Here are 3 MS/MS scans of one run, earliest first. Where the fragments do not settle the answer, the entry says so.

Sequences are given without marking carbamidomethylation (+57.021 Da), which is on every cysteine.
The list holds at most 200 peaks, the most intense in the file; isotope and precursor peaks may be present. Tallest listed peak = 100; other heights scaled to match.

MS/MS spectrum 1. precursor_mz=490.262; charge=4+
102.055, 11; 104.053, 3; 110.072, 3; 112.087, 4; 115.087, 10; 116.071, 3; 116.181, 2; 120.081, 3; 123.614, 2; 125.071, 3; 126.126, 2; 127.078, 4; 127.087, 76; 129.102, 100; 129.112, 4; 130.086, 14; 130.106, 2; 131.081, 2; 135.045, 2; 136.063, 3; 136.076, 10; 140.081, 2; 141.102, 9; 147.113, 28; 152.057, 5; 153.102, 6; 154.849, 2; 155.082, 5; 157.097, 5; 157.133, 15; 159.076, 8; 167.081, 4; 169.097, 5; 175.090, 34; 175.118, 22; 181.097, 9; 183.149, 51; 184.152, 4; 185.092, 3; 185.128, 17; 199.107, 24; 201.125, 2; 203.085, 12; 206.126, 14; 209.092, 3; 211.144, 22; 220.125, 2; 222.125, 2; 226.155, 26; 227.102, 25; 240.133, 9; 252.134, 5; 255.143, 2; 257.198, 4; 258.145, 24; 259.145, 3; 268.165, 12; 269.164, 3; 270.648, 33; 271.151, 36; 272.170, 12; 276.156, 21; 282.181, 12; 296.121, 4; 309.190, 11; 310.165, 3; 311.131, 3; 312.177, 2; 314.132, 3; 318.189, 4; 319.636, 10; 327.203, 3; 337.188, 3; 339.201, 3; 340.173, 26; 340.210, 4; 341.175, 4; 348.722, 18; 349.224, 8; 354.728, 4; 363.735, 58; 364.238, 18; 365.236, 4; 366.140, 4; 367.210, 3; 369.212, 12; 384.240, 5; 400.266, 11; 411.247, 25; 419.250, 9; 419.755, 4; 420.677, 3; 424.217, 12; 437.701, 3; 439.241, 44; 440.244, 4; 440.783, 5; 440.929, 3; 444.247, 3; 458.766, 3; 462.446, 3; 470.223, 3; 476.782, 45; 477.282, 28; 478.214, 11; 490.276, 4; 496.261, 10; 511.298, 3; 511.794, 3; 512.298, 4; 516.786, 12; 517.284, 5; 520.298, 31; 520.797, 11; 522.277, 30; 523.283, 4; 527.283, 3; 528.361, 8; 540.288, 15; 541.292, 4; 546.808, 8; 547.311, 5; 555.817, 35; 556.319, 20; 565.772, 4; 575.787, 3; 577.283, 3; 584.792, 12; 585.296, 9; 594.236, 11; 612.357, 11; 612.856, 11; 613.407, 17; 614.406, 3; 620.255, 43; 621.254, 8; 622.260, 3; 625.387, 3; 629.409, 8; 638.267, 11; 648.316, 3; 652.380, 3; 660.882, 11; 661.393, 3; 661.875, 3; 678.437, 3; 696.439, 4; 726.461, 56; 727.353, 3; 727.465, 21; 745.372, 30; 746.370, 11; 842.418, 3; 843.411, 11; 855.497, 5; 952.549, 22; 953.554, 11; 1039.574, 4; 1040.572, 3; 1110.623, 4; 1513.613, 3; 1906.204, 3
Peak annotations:
175.118 y_1
272.170 y_2
400.266 y_3
528.361 y_4
629.409 y_5
726.461 y_6
363.735 y_6²⁺
855.497 y_7
952.549 y_8
476.782 y_8²⁺
318.189 y_8³⁺
520.298 y_9²⁺
1110.623 y_10
555.817 y_10²⁺
612.357 y_11²⁺
660.882 y_12²⁺
440.929 y_12³⁺
271.151 b_2
638.267 b_5
319.636 b_5²⁺
255.143 y_2-NH3
354.728 y_6-H2O²⁺
419.250 y_7-H2O²⁺
511.298 y_9-H2O²⁺
546.808 y_10-H2O²⁺
340.173 b_3-H3PO4
439.241 b_4-H3PO4
220.125 b_4-H3PO4²⁺
540.288 b_5-H3PO4
620.255 b_5-H2O
270.648 b_5-H3PO4²⁺
129.112 a_1
282.181 PLA internal
296.121 SPE-H2O internal
309.190 PTK-H2O internal
314.132 SPE internal
327.203 PTK internal
369.212 PLAS internal
102.055 imm(E)
112.087 imm(R-NH3)
341.175 b_3-H3PO4 isotope
364.238 y_6²⁺ isotope
419.755 y_7-H2O²⁺ isotope
440.244 b_4-H3PO4 isotope
477.282 y_8²⁺ isotope
520.797 y_9²⁺ isotope
541.292 b_5-H3PO4 isotope
547.311 y_10-H2O²⁺ isotope
556.319 y_10²⁺ isotope
612.856 y_11²⁺ isotope
621.254 b_5-H2O isotope
622.260 b_5-H2O 2nd isotope
727.465 y_6 isotope
953.554 y_8 isotope
Ranked matches:
- RNS[Phospho]VTPLASPEPTKKPR, probability 0.99

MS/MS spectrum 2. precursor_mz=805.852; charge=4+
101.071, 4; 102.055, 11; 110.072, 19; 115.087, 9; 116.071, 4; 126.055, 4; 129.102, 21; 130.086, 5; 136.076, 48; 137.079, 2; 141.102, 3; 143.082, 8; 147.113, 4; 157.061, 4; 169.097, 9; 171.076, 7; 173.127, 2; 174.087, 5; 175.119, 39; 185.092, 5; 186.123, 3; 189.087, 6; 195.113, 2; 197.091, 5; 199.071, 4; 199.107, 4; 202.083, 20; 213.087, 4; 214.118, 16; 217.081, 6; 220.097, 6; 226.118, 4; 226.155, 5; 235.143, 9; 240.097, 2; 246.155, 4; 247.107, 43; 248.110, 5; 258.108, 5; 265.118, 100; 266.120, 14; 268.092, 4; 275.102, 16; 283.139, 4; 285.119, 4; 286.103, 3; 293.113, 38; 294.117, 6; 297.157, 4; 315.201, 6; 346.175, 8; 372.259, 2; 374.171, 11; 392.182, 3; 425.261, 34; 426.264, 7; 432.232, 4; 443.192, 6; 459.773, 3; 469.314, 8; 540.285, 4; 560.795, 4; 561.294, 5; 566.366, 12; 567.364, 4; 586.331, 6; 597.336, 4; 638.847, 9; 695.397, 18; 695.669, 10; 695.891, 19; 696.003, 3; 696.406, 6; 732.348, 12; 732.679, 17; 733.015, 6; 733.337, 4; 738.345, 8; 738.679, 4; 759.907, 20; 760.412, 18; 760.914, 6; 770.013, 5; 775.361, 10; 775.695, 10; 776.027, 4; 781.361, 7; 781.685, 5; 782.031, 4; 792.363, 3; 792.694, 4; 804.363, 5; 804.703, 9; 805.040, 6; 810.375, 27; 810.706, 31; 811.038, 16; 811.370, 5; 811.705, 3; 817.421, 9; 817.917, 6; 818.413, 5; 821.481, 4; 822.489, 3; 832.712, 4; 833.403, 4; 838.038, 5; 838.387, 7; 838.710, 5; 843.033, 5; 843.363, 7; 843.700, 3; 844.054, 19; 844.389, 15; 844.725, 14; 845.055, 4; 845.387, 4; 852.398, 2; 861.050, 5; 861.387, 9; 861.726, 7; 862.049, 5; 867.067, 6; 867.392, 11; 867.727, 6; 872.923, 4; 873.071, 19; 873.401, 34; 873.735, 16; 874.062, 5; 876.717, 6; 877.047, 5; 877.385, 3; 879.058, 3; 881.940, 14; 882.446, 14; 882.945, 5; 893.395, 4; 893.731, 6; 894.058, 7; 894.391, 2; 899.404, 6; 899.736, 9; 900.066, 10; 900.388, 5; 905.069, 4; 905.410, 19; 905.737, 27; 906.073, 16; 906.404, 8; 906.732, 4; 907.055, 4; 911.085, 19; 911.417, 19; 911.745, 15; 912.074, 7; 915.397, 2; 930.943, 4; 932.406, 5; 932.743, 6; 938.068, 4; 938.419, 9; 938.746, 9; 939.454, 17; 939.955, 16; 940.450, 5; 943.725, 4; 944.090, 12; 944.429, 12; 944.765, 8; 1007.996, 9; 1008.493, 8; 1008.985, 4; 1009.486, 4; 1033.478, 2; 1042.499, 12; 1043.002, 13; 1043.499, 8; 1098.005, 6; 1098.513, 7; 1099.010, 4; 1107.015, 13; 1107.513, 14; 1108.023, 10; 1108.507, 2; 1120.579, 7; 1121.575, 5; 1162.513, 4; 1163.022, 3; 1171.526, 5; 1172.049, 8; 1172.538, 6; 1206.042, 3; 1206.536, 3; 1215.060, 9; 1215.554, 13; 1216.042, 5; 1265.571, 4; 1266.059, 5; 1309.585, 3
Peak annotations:
175.119 y_1
425.261 y_3
540.285 y_4
1120.579 y_9
560.795 y_9²⁺
638.847 y_10²⁺
695.397 y_11²⁺
759.907 y_12²⁺
817.421 y_13²⁺
881.940 y_14²⁺
939.454 y_15²⁺
1007.996 y_16²⁺
843.033 y_20³⁺
876.717 y_21³⁺
943.725 y_23³⁺
293.113 b_2
392.182 b_3
930.943 y_15-NH3²⁺
1042.499 y_17-H3PO4²⁺
1107.015 y_18-H3PO4²⁺
1171.526 y_19-H3PO4²⁺
1215.060 y_20-H3PO4²⁺
1265.571 y_21-H3PO4²⁺
275.102 b_2-H2O
374.171 b_3-H2O
102.055 a_1
265.118 a_2
781.361 precursor-H3PO4⁴⁺
171.076 ST-H2O internal
174.087 NS-CO internal
186.123 VN-CO internal
189.087 ST internal
199.071 SE-H2O internal
202.083 NS internal
214.118 VN internal
217.081 SE internal
101.071 imm(Q)
110.072 imm(H)
136.076 imm(Y)
137.079 imm(Y) isotope
266.120 a_2 isotope
294.117 b_2 isotope
426.264 y_3 isotope
561.294 y_9²⁺ isotope
760.412 y_12²⁺ isotope
760.914 y_12²⁺ 2nd isotope
817.917 y_13²⁺ isotope
818.413 y_13²⁺ 2nd isotope
843.363 y_20³⁺ isotope
843.700 y_20³⁺ 2nd isotope
877.047 y_21³⁺ isotope
877.385 y_21³⁺ 2nd isotope
882.446 y_14²⁺ isotope
882.945 y_14²⁺ 2nd isotope
939.955 y_15²⁺ isotope
940.450 y_15²⁺ 2nd isotope
1008.493 y_16²⁺ isotope
1043.002 y_17-H3PO4²⁺ isotope
1043.499 y_17-H3PO4²⁺ 2nd isotope
1107.513 y_18-H3PO4²⁺ isotope
1108.023 y_18-H3PO4²⁺ 2nd isotope
1121.575 y_9 isotope
1215.554 y_20-H3PO4²⁺ isotope
Ranked matches:
- EYVNSTSEES[Phospho]HDEDEIRPVQQQDLHR, probability 0.98

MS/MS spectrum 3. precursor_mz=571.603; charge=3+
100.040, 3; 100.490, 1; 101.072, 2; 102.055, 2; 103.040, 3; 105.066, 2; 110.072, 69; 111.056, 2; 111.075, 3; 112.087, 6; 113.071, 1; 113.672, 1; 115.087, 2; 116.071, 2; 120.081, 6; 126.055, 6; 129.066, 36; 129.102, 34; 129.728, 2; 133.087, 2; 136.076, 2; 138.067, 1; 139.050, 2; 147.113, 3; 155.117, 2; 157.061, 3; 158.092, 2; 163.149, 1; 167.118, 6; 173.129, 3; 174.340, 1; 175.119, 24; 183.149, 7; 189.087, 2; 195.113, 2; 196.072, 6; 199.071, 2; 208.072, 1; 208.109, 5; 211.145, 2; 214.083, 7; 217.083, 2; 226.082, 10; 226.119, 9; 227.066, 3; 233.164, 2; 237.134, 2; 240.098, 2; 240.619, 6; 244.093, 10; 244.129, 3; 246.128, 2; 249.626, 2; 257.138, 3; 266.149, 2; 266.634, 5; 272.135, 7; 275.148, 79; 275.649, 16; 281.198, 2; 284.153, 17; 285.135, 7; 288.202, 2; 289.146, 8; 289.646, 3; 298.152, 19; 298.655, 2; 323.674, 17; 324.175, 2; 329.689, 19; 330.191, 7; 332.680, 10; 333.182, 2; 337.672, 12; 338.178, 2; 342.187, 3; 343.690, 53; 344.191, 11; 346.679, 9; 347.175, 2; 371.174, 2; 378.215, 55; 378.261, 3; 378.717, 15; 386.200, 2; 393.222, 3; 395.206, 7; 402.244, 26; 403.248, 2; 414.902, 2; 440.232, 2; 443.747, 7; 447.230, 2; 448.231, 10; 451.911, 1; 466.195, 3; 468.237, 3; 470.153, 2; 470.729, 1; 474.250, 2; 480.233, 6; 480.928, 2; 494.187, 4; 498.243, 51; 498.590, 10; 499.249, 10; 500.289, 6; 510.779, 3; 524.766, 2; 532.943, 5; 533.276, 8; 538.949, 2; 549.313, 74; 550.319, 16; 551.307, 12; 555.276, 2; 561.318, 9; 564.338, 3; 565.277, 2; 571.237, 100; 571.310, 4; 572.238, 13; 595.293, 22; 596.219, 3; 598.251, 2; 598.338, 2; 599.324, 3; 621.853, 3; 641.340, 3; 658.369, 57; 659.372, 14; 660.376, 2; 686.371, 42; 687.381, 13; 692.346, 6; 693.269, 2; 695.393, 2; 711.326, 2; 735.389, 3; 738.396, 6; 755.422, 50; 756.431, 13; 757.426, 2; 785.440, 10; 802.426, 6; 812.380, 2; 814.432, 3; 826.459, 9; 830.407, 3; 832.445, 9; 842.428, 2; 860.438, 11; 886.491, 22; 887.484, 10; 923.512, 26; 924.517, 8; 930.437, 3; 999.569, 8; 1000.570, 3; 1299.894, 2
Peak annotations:
175.119 y_1
402.244 y_3
549.313 y_4
686.371 y_5
343.690 y_5²⁺
785.440 y_6
393.222 y_6²⁺
886.491 y_7
443.747 y_7²⁺
999.569 y_8
500.289 y_8²⁺
564.338 y_9²⁺
621.853 y_10²⁺
158.092 y_1-NH3
272.135 y_2-NH3
157.061 b_2-H3PO4
244.093 b_3-H3PO4
538.949 precursor-H3PO4³⁺
102.055 imm(E)
110.072 imm(H)
112.087 imm(R-NH3)
120.081 imm(F)
111.075 imm(H) isotope
344.191 y_5²⁺ isotope
403.248 y_3 isotope
550.319 y_4 isotope
1000.570 y_8 isotope
Ranked matches:
- SS[Phospho]SEDKITVHFINR, probability 0.60
- S[Phospho]SSEDKITVHFINR, probability 0.30
- SSS[Phospho]EDKITVHFINR, probability 0.10
Too few site-determining ions to place the modification firmly.

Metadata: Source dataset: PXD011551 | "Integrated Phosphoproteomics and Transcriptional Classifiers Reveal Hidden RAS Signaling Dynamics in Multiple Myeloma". Origin (species): Homo sapiens. Cells lysed in guanidine HCl, trypsin digested, desalted on C18, phosphopeptides enriched by Fe3+-IMAC; nanoLC 3.5 h gradient on C18, Q Exactive Plus, data-dependent HCD, label-free. Conditions of this sample: health: multiple myeloma; strain: AMO-1; extract: phosphopeptide enrichment (Fe3+-IMAC). For digestion, trypsin was used. Spectra from Q Exactive Plus, fragmentation method HCD.